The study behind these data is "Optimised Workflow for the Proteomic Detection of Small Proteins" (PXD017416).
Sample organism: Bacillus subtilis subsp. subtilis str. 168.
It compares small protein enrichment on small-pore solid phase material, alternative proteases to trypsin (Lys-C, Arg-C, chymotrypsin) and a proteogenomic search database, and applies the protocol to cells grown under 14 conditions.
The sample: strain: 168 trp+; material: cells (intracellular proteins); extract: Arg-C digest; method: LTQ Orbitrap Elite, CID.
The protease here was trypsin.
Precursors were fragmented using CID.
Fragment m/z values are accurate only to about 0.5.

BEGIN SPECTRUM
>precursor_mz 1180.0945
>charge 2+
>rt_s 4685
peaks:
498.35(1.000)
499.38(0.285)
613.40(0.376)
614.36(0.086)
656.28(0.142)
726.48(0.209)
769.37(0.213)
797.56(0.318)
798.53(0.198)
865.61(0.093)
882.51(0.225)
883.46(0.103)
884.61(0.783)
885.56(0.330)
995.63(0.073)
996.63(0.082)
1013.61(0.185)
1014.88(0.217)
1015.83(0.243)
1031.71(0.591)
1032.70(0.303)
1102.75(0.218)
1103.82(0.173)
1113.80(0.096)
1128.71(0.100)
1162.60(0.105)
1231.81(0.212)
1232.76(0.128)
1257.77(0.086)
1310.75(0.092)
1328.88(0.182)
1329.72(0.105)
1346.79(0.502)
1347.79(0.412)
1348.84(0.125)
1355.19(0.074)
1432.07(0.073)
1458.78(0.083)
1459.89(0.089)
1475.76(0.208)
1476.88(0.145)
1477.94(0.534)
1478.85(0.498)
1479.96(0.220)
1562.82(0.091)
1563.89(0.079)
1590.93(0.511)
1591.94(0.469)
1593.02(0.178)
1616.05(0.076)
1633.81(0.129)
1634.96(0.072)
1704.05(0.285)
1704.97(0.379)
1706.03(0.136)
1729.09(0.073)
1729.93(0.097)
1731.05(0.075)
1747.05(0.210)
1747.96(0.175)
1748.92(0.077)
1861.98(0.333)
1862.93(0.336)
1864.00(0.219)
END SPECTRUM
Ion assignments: 498.35 y4; 613.40 y5 +D; 726.48 y6 +L; 797.56 y7 +A; 884.61 y8 +S; 1031.71 y9 +F; 1102.75 y10 +A; 1231.81 y11 +E; 1346.79 y12 +D; 1477.94 y13 +M; 1590.93 y14 +L; 1704.05 y15 +L; 656.28 b6; 769.37 b7 +L; 882.51 b8 +L; 1013.61 b9 +M; 1128.71 b10 +D; 1257.77 b11 +E; 1475.76 b13 +AF; 1562.82 b14 +S; 1633.81 b15 +A; 1747.05 b16 +L; 1861.98 b17 +D; 1459.89 y13-H2O; 865.61 b8-NH3; 995.63 b9-H2O; 996.63 b9-NH3; 1310.75 b12-H2O; 1458.78 b13-NH3; 1729.09 b16-H2O; 1729.93 b16-NH3; 499.38 y4 isotope; 614.36 y5 isotope; 798.53 y7 isotope; 883.46 b8 isotope; 885.56 y8 isotope; 1032.70 y9 isotope; 1103.82 y10 isotope; 1232.76 y11 isotope; 1347.79 y12 isotope; 1476.88 b13 isotope; 1478.85 y13 isotope; 1563.89 b14 isotope; 1591.94 y14 isotope; 1634.96 b15 isotope; 1731.05 b16-NH3 isotope; 1747.96 b16 isotope; 1862.93 b17 isotope
Interpretation: TNDPDILLMDEAFSALDPLIR (confidence 0.99)
Chemical formula: C104H167N25O35S
Error: -1.4 ppm
Share of listed intensity explained: 83%
Bond coverage: 12 of 20
Cleavage: one end was not made by the enzyme